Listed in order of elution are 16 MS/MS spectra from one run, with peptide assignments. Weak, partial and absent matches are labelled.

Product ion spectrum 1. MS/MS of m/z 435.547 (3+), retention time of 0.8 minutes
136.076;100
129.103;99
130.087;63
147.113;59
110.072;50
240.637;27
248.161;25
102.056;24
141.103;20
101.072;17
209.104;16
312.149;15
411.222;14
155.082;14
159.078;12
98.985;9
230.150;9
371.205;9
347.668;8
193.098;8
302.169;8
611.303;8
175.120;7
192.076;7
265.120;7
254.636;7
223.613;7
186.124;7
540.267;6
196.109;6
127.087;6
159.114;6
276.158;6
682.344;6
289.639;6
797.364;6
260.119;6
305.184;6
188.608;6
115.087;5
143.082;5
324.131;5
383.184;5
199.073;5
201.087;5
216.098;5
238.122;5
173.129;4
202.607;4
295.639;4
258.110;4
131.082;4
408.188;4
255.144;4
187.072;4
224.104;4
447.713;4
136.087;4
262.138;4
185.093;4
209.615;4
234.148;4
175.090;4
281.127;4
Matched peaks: 147.113 = y1 +K, 248.161 = y2 +T, 411.222 = y3 +Y, 540.267 = y4 +E, 611.303 = y5 +A, 682.344 = y6 +A, 797.364 = y7 +D, 371.205 = b3 +[Carbamidomethyl]-NKA, 254.636 = b4++ +H, 312.149 = b5++ +D, 347.668 = b6++ +A, 383.184 = b7++ +A, 447.713 = b8++ +E, 129.103 = y1-H2O, 130.087 = y1-NH3, 230.150 = y2-H2O, 115.087 = int(AA-CO), 143.082 = int(AA), 159.078 = int(DA-CO), 187.072 = int(DA), 201.087 = int(AE), 209.104 = int(AH), 258.110 = int(DAA), 265.120 = int(YT), 324.131 = int(AHD), 102.056 = immonium E, 110.072 = immonium H, 136.076 = immonium Y
Candidates, best first:
#1 [Carbamidomethyl]-NKAHDAAEYTK	30%
#2 NK[Carbamidomethyl]AHDAAEYTK	25%
#3 NKAH[Carbamidomethyl]DAAEYTK	10%
#4 none of these	35%
Positional isomers that this scan does not fully resolve.
Neutral mass: 1303.619 Da

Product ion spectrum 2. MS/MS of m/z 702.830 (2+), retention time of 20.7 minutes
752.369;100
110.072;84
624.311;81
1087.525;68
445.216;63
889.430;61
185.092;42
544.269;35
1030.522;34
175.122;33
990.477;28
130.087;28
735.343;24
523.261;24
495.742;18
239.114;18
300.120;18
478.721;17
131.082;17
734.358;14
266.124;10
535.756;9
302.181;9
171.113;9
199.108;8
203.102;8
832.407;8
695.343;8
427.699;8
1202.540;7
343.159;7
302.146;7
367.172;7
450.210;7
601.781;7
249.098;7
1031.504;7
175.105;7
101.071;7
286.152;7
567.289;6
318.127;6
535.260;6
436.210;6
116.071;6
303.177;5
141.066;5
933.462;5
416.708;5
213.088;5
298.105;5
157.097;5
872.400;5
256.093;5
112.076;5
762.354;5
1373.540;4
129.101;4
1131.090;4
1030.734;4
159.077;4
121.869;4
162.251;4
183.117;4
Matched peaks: nothing assigned
Candidates, best first: no peptide assigned
Neutral mass: 1403.645 Da

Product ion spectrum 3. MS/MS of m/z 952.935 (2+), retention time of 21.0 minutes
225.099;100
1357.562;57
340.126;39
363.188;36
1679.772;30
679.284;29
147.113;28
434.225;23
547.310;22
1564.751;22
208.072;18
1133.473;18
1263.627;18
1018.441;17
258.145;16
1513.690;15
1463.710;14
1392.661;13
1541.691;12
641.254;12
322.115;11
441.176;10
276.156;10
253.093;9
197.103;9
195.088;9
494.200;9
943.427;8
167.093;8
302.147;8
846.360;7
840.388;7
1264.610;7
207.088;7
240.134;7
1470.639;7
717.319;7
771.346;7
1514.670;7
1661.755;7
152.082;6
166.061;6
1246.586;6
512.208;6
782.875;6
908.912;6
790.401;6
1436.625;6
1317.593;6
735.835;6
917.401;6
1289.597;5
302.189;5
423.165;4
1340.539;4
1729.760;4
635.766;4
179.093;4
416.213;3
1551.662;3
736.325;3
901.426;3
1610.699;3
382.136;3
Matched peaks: 147.113 = y1 +K, 276.156 = y2 +E, 363.188 = y3 +S, 434.225 = y4 +A, 547.310 = y5 +I, 790.401 = y8 +GAD, 1263.627 = y12, 1392.661 = y13 +E, 1463.710 = y14 +A, 1564.751 = y15 +T, 782.875 = y15++, 1679.772 = y16 +D, 840.388 = y16++, 908.912 = y17++ +H, 225.099 = b2 +SH, 340.126 = b3 +D, 441.176 = b4 +T, 512.208 = b5 +A, 641.254 = b6 +E, 1357.562 = b13, 679.284 = b13++, 1470.639 = b14 +I, 735.835 = b14++, 1541.691 = b15 +A, 771.346 = b15++, 258.145 = y2-H2O, 416.213 = y4-H2O, 901.426 = y9-H2O, 1246.586 = y12-NH3, 1661.755 = y16-H2O, 207.088 = b2-H2O, 322.115 = b3-H2O, 423.165 = b4-H2O, 494.200 = b5-H2O, 1340.539 = b13-NH3, 1610.699 = b16-H2O, 197.103 = a2, 1513.690 = a15, 943.427 = precursor-H2O++, 253.093 = int(HD)
Candidates, best first:
#1 SHDTAESTREGADIASEK selected as M+1	99%
Monoisotopic mass: 1902.8555 Da | Intensity explained: 79% | Backbone bonds with an ion: 12 of 17 | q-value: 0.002 | Neutral mass: 1903.855 Da (M+1 peak) | Order taken from the database: S7-E10, G11-D13

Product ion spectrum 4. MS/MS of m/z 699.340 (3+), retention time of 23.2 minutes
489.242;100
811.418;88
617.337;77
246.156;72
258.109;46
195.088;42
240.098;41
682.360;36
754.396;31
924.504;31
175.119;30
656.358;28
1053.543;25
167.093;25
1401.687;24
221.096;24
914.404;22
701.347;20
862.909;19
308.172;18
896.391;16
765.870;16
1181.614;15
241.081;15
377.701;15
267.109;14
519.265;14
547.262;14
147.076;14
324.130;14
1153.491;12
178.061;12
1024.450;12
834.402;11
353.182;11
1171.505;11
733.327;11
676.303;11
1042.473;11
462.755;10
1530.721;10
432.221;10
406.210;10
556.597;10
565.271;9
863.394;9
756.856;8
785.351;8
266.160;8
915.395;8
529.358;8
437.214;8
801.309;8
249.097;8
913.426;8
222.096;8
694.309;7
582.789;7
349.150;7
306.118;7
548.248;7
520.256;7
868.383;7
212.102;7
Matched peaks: 175.119 = y1 +R, 246.156 = y2 +A, 432.221 = y4 +GE, 489.242 = y5 +G, 617.337 = y6 +K, 754.396 = y7 +H, 377.701 = y7++, 811.418 = y8 +G, 406.210 = y8++, 924.504 = y9 +I, 462.755 = y9++, 1053.543 = y10 +E, 1181.614 = y11 +Q, 1401.687 = y13 +GY, 701.347 = y13++, 1530.721 = y14 +E, 765.870 = y14++, 834.402 = y15++ +H, 862.909 = y16++ +G, 258.109 = b2 +EQ, 565.271 = b5 +LGH, 694.309 = b6 +E, 914.404 = b8 +GY, 1171.505 = b10 +QE, 582.789 = y11-NH3++, 756.856 = y14-H2O++, 240.098 = b2-H2O, 241.081 = b2-NH3, 353.182 = b3-H2O, 547.262 = b5-H2O, 548.248 = b5-NH3, 676.303 = b6-H2O, 733.327 = b7-H2O, 896.391 = b8-H2O, 1024.450 = b9-H2O, 1153.491 = b10-H2O, 167.093 = int(GH-CO), 195.088 = int(GH), 249.097 = int(HE-H2O), 266.160 = int(HK), 267.109 = int(HE), 306.118 = int(GHE-H2O), 308.172 = int(LGH), 324.130 = int(GHE), 349.150 = int(GYQ), 437.214 = int(LGHE)
Candidates, best first:
#1 EQLGHEGYQEIGHKGGEAR selected as M+1	99%
Monoisotopic mass: 2093.9879 Da | Intensity explained: 82% | Backbone bonds with an ion: 15 of 18 | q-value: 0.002 | Protein's organism: Arabidopsis thaliana | Neutral mass: 2094.998 Da (M+1 peak) | Order taken from the database: E1-Q2, G7-Y8, G16-E17

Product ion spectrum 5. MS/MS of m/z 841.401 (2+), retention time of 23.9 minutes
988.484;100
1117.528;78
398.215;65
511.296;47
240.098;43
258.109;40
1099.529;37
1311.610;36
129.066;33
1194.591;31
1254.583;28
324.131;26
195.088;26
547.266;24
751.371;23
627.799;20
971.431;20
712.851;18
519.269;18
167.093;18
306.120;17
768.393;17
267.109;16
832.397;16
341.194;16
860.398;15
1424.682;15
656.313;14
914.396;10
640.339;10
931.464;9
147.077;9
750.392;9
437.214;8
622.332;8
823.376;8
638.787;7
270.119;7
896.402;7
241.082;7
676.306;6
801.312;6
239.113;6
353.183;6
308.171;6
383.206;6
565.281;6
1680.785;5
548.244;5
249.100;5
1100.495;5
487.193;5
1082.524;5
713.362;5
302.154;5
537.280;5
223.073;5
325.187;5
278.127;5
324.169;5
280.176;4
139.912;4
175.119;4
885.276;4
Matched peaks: 341.194 = y2 +H[Carbamidomethyl]K, 398.215 = y3 +G, 511.296 = y4 +I, 640.339 = y5 +E, 768.393 = y6 +Q, 931.464 = y7 +Y, 988.484 = y8 +G, 1117.528 = y9 +E, 1254.583 = y10 +H, 627.799 = y10++, 1311.610 = y11 +G, 656.313 = y11++, 1424.682 = y12 +L, 712.851 = y12++, 258.109 = b2 +EQ, 565.281 = b5 +LGH, 914.396 = b8 +EGY, 324.169 = y2-NH3, 622.332 = y5-H2O, 750.392 = y6-H2O, 751.371 = y6-NH3, 1099.529 = y9-H2O, 1100.495 = y9-NH3, 240.098 = b2-H2O, 241.082 = b2-NH3, 353.183 = b3-H2O, 547.266 = b5-H2O, 548.244 = b5-NH3, 676.306 = b6-H2O, 896.402 = b8-H2O, 537.280 = a5, 832.397 = precursor-H2O++, 167.093 = int(GH-CO), 195.088 = int(GH), 239.113 = int(HE-CO), 249.100 = int(HE-H2O), 267.109 = int(HE), 306.120 = int(GHE-H2O), 308.171 = int(LGH), 324.131 = int(GHE), 437.214 = int(LGHE), 487.193 = int(HEGY)
Candidates, best first:
#1 EQLGHEGYQEIGH[Carbamidomethyl]K	75%
#2 none of these	25%
Neutral mass: 1680.787 Da

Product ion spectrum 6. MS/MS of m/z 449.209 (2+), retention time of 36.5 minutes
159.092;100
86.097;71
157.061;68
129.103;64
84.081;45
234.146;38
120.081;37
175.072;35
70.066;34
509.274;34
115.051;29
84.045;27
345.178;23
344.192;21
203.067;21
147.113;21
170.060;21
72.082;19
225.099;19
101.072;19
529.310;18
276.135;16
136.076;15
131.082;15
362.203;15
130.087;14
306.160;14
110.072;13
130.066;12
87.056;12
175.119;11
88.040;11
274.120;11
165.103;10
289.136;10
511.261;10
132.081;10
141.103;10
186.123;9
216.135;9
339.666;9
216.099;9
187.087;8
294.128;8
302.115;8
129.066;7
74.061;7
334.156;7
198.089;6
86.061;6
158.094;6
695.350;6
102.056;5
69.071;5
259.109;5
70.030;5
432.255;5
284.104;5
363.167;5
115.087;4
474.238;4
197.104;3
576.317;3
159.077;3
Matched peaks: 147.113 = y1 +K, 234.146 = y2 +S, 362.203 = y3 +Q, 509.274 = y4 +F, 695.350 = y5 +W, 203.067 = b2 +SD, 129.103 = y1-H2O, 130.087 = y1-NH3, 216.135 = y2-H2O, 344.192 = y3-H2O, 345.178 = y3-NH3, 339.666 = y5-NH3++, 175.072 = a2, 363.167 = int(FQS), 84.045 = immonium Q-NH3, 84.081 = immonium K-NH3, 88.040 = immonium D, 101.072 = immonium Q, 120.081 = immonium F, 159.092 = immonium W
Candidates, best first:
#1 SDWFQSK	99%
Monoisotopic mass: 896.4028 Da | Intensity explained: 49% | Backbone bonds with an ion: 5 of 6 | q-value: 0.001 | Neutral mass: 896.403 Da | Order taken from the database: S1-D2

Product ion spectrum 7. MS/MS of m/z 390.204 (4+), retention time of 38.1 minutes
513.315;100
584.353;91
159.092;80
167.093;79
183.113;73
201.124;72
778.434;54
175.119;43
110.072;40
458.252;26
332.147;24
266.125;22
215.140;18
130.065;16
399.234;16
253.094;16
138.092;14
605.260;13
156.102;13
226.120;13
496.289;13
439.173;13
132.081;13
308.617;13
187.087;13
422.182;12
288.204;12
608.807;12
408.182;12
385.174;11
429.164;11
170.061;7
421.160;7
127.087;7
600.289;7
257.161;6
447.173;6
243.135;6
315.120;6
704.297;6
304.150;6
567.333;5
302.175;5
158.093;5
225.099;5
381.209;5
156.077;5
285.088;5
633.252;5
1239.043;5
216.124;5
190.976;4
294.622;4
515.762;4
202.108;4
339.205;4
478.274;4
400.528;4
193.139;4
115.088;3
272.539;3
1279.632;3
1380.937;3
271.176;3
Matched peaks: 175.119 = y1 +R, 288.204 = y2 +L, 513.315 = y4 +PQ, 257.161 = y4++, 584.353 = y5 +A, 778.434 = y6 +H[Carbamidomethyl], 458.252 = y7++ +H, 515.762 = y8++ +D, 608.807 = y9++ +W, 243.135 = b2 +IE, 158.093 = y1-NH3, 271.176 = y2-NH3, 399.234 = y3-NH3, 496.289 = y4-NH3, 381.209 = y6-NH3++, 600.289 = y9-NH3++, 215.140 = a2, 225.099 = int(DH-CO), 226.120 = int(PQ), 253.094 = int(DH), 266.125 = int(H[Carbamidomethyl]A), 304.150 = int(HH[Carbamidomethyl]-CO), 332.147 = int(HH[Carbamidomethyl]), 339.205 = int(PQL), 439.173 = int(WDH), 447.173 = int(DHH[Carbamidomethyl]), 633.252 = int(WDHH[Carbamidomethyl]), 110.072 = immonium H, 159.092 = immonium W
Candidates, best first:
#1 IEVWDHH[Carbamidomethyl]APQLR	70%
#2 none of these	30%
Neutral mass: 1556.787 Da

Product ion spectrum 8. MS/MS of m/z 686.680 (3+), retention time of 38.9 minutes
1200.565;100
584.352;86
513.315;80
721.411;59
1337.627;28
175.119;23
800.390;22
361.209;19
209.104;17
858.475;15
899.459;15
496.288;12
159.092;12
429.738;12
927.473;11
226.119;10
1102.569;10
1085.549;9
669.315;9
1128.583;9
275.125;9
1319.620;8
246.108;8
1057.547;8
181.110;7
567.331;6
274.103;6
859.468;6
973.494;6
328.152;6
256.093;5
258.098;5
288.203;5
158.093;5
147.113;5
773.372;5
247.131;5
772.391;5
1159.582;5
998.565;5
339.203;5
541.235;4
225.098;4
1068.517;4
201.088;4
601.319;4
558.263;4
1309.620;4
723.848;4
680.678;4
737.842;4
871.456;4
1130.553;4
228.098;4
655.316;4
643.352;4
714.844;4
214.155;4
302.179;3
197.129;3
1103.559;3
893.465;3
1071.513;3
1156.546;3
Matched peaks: 175.119 = y1 +R, 288.203 = y2 +L, 513.315 = y4 +PQ, 584.352 = y5 +A, 721.411 = y6 +H, 361.209 = y6++, 858.475 = y7 +H, 429.738 = y7++, 973.494 = y8 +D, 1159.582 = y9 +W, 274.103 = b2 +[Carbamidomethyl]-SE, 558.263 = b5 +AGR, 800.390 = b7 +IE, 899.459 = b8 +V, 1200.565 = b10 +WD, 1337.627 = b11 +H, 669.315 = b11++, 737.842 = b12++ +H, 158.093 = y1-NH3, 496.288 = y4-NH3, 256.093 = b2-H2O, 541.235 = b5-NH3, 1068.517 = b9-NH3, 1319.620 = b11-H2O, 246.108 = a2, 772.391 = a7, 680.678 = precursor-H2O+++, 181.110 = int(HA-CO), 201.088 = int(EA), 209.104 = int(HA), 226.119 = int(PQ), 247.131 = int(HH-CO), 275.125 = int(HH), 339.203 = int(PQL), 159.092 = immonium W
Candidates, best first:
#1 [Carbamidomethyl]-SEAGRIEVWDHHAPQLR	75%
#2 none of these	25%
Neutral mass: 2057.018 Da

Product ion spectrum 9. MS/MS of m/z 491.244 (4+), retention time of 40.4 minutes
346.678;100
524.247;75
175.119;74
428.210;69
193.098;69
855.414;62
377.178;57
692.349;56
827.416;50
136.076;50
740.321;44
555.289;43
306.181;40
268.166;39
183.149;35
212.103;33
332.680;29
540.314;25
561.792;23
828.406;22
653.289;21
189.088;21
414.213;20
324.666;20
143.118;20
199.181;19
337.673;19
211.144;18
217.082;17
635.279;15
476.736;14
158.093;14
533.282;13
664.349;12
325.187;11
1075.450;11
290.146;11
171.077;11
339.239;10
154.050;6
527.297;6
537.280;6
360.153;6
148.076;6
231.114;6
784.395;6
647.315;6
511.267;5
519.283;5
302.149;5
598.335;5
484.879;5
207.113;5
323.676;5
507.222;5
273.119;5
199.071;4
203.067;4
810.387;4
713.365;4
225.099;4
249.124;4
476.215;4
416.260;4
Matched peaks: 175.119 = y1 +R, 290.146 = y2 +D, 377.178 = y3 +S, 524.247 = y4 +F, 653.289 = y5 +E, 740.321 = y6 +S, 555.289 = b5, 692.349 = b6 +H, 346.678 = b6++, 855.414 = b7 +Y, 428.210 = b7++, 476.736 = b8++ +P, 533.282 = b9++ +L, 561.792 = b10++ +G, 158.093 = y1-NH3, 273.119 = y2-NH3, 360.153 = y3-NH3, 507.222 = y4-NH3, 635.279 = y5-H2O, 537.280 = b5-H2O, 337.673 = b6-H2O++, 527.297 = a5, 664.349 = a6, 827.416 = a7, 183.149 = int(PL-CO), 189.088 = int(SE-CO), 199.071 = int(SE-H2O), 203.067 = int(SD), 211.144 = int(PL), 217.082 = int(SE), 268.166 = int(PLG), 511.267 = int(HYPL), 136.076 = immonium Y
Candidates, best first:
#1 REAPTHYPLGVSEFSDR selected as M+1	99%
Monoisotopic mass: 1959.9439 Da | Intensity explained: 70% | Backbone bonds with an ion: 12 of 16 | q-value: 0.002 | Neutral mass: 1960.947 Da (M+1 peak) | Order taken from the database: R1-T5

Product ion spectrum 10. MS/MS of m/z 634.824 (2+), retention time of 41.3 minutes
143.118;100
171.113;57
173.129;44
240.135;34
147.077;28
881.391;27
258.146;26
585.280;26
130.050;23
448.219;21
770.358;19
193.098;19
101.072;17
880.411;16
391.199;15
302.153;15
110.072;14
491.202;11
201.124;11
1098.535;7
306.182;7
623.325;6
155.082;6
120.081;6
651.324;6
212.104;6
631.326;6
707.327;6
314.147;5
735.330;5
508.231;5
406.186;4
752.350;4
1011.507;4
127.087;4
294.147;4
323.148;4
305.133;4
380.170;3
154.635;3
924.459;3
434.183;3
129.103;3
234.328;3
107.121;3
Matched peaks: 147.077 = y1 +Q, 294.147 = y2 +F, 391.199 = y3 +P, 448.219 = y4 +G, 585.280 = y5 +H, 770.358 = y7 +GQ, 1011.507 = y9 +LQ, 1098.535 = y10 +S, 171.113 = b2 +AV, 258.146 = b3 +S, 130.050 = y1-NH3, 881.391 = y8-NH3, 240.135 = b3-H2O, 143.118 = a2, 127.087 = int(GP-CO), 155.082 = int(GP), 173.129 = int(SL-CO), 201.124 = int(SL), 302.153 = int(GPF), 314.147 = int(QGQ), 323.148 = int(GQH), 380.170 = int(GQHG), 101.072 = immonium Q, 110.072 = immonium H, 120.081 = immonium F
Candidates, best first:
#1 AVSLQGQHGPFQ	99%
Monoisotopic mass: 1267.6309 Da | Intensity explained: 81% | Backbone bonds with an ion: 8 of 11 | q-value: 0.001 | Neutral mass: 1267.633 Da | Order taken from the database: A1-V2, L4-Q5, G6-Q7

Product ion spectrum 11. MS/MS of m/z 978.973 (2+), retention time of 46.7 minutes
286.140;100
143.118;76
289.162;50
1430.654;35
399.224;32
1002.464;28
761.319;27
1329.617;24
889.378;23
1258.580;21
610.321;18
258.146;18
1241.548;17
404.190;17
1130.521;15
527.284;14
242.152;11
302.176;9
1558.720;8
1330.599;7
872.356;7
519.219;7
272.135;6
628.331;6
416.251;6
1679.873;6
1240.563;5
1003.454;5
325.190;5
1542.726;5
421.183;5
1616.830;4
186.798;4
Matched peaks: 289.162 = y2 +NR, 404.190 = y3 +D, 519.219 = y4 +D, 761.319 = y6 +NQ, 889.378 = y7 +Q, 1002.464 = y8 +L, 1130.521 = y9 +Q, 1258.580 = y10 +Q, 1329.617 = y11 +A, 1430.654 = y12 +T, 1558.720 = y13 +Q, 286.140 = b2 +[Carbamidomethyl]-ID, 399.224 = b3 +L, 527.284 = b4 +Q, 628.331 = b5 +T, 272.135 = y2-NH3, 872.356 = y7-NH3, 1240.563 = y10-H2O, 1241.548 = y10-NH3, 610.321 = b5-H2O, 143.118 = a1, 258.146 = a2, 242.152 = int(LQ)
Candidates, best first:
#1 [Carbamidomethyl]-IDLQTAQQLQNQDDNR	65%
#2 ID[Carbamidomethyl]LQTAQQLQNQDDNR	10%
#3 none of these	25%
Positional isomers that this scan does not fully resolve.
Neutral mass: 1955.931 Da

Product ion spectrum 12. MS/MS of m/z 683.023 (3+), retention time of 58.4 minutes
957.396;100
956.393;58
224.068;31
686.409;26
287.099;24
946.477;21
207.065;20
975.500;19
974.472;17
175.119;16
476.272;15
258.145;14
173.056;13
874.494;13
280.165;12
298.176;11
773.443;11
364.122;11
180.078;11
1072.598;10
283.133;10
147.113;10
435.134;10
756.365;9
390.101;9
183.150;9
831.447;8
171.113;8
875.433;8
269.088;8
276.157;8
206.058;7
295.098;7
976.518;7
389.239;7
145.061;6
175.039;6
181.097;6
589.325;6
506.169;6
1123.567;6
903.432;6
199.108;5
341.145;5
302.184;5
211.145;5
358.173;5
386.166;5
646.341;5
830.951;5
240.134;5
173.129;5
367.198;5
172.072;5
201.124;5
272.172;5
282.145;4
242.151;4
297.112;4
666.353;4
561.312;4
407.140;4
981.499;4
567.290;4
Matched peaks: 147.113 = y1 +K, 276.157 = y2 +E, 389.239 = y3 +I, 476.272 = y4 +S, 686.409 = y6 +PL, 773.443 = y7 +S, 874.494 = y8 +T, 1072.598 = y10 +PT, 830.951 = y15++, 173.056 = b2 +DG, 287.099 = b3 +N, 386.166 = b4 +V, 756.365 = b7 +VDR, 903.432 = b8 +F, 974.472 = b9 +A, 258.145 = y2-H2O, 269.088 = b3-H2O, 145.061 = a2, 358.173 = a4, 875.433 = a8, 946.477 = a9, 280.165 = int(SPL-H2O), 298.176 = int(SPL), 831.447 = y15++ isotope
Candidates, best first:
#1 DGNVVDRFAPTTSPLSIEK selected as M+1	99%
Monoisotopic mass: 2045.0429 Da | Intensity explained: 38% | Backbone bonds with an ion: 13 of 18 | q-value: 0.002 | Neutral mass: 2046.047 Da (M+1 peak) | Order taken from the database: D1-G2, V5-R7, P10-T11, P14-L15

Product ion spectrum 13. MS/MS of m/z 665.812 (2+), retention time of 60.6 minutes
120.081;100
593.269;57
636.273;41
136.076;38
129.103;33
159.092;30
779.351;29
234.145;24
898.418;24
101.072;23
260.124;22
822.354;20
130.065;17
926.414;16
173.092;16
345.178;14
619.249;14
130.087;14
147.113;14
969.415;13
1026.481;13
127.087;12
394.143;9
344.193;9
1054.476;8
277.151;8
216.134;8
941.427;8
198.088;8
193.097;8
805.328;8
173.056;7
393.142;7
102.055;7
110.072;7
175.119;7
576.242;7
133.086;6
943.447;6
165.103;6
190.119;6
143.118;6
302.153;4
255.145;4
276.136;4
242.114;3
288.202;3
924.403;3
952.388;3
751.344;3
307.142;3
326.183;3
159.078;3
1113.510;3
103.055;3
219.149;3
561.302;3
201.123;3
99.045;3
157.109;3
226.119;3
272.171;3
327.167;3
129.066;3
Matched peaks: 147.113 = y1 +K, 234.145 = y2 +S, 636.273 = b5, 822.354 = b6 +W, 969.415 = b7 +F, 129.103 = y1-H2O, 130.087 = y1-NH3, 216.134 = y2-H2O, 344.193 = y3-H2O, 345.178 = y3-NH3, 1113.510 = y9-H2O, 619.249 = b5-NH3, 805.328 = b6-NH3, 952.388 = b7-NH3, 941.427 = a7, 276.136 = int(FQ), 101.072 = immonium Q, 120.081 = immonium F, 159.092 = immonium W
Candidates, best first:
#1 [Carbamyl]-RSFSDWFQSK	55%
#2 none of these	45%
Neutral mass: 1329.609 Da

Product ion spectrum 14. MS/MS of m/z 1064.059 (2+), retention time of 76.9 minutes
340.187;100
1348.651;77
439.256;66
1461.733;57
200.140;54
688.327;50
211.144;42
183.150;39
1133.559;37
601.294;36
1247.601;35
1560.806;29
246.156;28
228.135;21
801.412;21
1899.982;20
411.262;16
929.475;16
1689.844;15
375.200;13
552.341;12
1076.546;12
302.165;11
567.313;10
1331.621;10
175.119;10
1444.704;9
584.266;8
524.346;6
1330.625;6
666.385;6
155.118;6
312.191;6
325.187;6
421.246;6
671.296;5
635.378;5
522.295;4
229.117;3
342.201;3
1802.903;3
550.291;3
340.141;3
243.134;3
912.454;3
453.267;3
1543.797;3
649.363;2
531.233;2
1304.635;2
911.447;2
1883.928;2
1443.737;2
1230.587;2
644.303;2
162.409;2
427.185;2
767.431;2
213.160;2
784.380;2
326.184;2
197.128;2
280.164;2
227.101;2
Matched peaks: 175.119 = y1 +R, 246.156 = y2 +A, 375.200 = y3 +E, 601.294 = y5 +PE, 688.327 = y6 +S, 801.412 = y7 +I, 929.475 = y8 +Q, 1076.546 = y9 +F, 1133.559 = y10 +G, 1247.601 = y11 +N, 1348.651 = y12 +T, 1461.733 = y13 +I, 1560.806 = y14 +V, 1689.844 = y15 +E, 1899.982 = y17 +PL, 228.135 = b2 +[Carbamidomethyl]-GL, 325.187 = b3 +P, 567.313 = b5 +LE, 666.385 = b6 +V, 584.266 = y5-NH3, 671.296 = y6-NH3, 784.380 = y7-NH3, 1230.587 = y11-NH3, 1331.621 = y12-NH3, 1443.737 = y13-H2O, 1444.704 = y13-NH3, 200.140 = a2, 183.150 = int(LP-CO), 211.144 = int(LP), 213.160 = int(VI), 227.101 = int(PE), 229.117 = int(EV), 243.134 = int(LE), 340.187 = int(PLE), 342.201 = int(LEV), 427.185 = int(PEEA), 439.256 = int(PLEV), 552.341 = int(PLEVI)
Candidates, best first:
#1 [Carbamidomethyl]-GLPLEVITNGFQISPEEAR	50%
#2 none of these	50%
Neutral mass: 2126.103 Da

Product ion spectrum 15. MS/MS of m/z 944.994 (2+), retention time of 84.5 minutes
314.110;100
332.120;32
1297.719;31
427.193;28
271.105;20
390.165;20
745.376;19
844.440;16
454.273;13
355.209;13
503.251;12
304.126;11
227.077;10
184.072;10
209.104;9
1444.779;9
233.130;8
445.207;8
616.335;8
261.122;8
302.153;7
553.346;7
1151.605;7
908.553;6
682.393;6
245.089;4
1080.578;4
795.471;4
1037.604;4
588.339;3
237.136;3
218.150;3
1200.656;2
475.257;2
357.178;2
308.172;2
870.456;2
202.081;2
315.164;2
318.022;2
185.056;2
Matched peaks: 218.150 = y2 +AK, 355.209 = y3 +H, 454.273 = y4 +V, 553.346 = y5 +V, 682.393 = y6 +E, 795.471 = y7 +L, 908.553 = y8 +L, 1037.604 = y9 +E, 1200.656 = y10 +Y, 1297.719 = y11 +P, 1444.779 = y12 +F, 245.089 = b2 +[Carbamyl]-SN, 332.120 = b3 +S, 445.207 = b4 +L, 227.077 = b2-H2O, 314.110 = b3-H2O, 427.193 = b4-H2O, 304.126 = a3, 184.072 = int(NS-H2O), 202.081 = int(NS), 209.104 = int(HA), 233.130 = int(PY-CO), 237.136 = int(VH), 261.122 = int(PY), 308.172 = int(VHA), 315.164 = int(NSL), 390.165 = int(PYE), 503.251 = int(PYEL), 616.335 = int(PYELL), 745.376 = int(PYELLE)
Candidates, best first:
#1 [Carbamyl]-SNSLFPYELLEVVHAK	90%
Monoisotopic mass: 1887.9731 Da | Intensity explained: 86% | Backbone bonds with an ion: 13 of 15 | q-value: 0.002 | Neutral mass: 1887.973 Da | Order taken from the database: S1-N2, A15-K16

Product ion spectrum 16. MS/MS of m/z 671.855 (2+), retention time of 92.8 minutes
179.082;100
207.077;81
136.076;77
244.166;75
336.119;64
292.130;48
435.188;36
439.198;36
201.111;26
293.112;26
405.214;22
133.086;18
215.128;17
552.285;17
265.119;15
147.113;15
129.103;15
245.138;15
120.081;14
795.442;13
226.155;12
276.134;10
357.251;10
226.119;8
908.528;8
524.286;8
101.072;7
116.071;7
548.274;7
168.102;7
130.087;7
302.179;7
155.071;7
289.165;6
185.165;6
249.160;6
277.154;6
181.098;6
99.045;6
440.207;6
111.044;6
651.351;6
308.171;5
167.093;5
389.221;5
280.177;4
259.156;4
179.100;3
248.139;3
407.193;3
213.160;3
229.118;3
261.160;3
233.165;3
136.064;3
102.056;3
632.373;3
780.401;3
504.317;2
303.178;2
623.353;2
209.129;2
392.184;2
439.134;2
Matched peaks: 147.113 = y1 +K, 244.166 = y2 +P, 357.251 = y3 +I, 504.317 = y4 +F, 632.373 = y5 +Q, 795.442 = y6 +Y, 908.528 = y7 +I, 207.077 = b1 +[Carbamyl]-Y, 336.119 = b2 +E, 435.188 = b3 +V, 548.274 = b4 +I, 129.103 = y1-H2O, 130.087 = y1-NH3, 226.155 = y2-H2O, 179.082 = a1, 407.193 = a3, 185.165 = int(VI-CO), 213.160 = int(VI), 229.118 = int(EV), 233.165 = int(FI-CO), 248.139 = int(QF-CO), 249.160 = int(IY-CO), 261.160 = int(FI), 276.134 = int(QF), 277.154 = int(IY), 292.130 = int(YQ), 389.221 = int(QFI), 405.214 = int(IYQ), 439.198 = int(YQF), 552.285 = int(IYQF), 101.072 = immonium Q, 102.056 = immonium E, 120.081 = immonium F, 136.076 = immonium Y
Candidates, best first:
#1 [Carbamyl]-YEVIYQFIPK	90%
Monoisotopic mass: 1341.6969 Da | Intensity explained: 75% | Backbone bonds with an ion: 9 of 9 | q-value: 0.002 | Neutral mass: 1341.695 Da | Order taken from the database: none

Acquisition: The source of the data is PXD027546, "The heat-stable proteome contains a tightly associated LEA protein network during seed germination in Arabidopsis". The sample was obtained from Arabidopsis thaliana. The study follows Arabidopsis seed germination over 72 hours, from dry seed through 24, 36, 48, 60 and 72 hours after imbibition. It focuses on the heat-stable proteome, including late embryogenesis abundant proteins, alongside primary metabolites. Three biological replicates per time point were used for proteomics. Sample conditions: strain: Col-0; genotype: wild type; extract: heat-stable protein fraction. The peptides come from proteins digested with trypsin. The instrument was Q Exactive HF, and the fragmentation method was HCD.